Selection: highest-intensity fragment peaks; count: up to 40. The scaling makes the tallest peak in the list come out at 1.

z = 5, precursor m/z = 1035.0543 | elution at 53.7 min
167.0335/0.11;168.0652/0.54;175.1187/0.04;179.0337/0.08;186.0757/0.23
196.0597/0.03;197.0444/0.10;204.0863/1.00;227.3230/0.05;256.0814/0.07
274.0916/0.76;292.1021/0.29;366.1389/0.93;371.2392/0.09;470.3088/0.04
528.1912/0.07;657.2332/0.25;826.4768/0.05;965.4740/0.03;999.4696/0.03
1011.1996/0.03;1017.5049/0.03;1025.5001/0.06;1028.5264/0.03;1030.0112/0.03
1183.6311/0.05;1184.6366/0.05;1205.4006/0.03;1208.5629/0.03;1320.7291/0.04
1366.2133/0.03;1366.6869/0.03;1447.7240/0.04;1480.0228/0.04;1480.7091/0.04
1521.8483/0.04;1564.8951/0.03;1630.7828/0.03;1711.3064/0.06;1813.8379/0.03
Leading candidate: none found

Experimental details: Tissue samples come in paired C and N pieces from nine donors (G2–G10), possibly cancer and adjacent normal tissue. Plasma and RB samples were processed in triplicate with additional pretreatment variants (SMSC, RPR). Experimental condition: material: plasma. The peptides come from proteins digested with trypsin. Fragmentation type: HCD.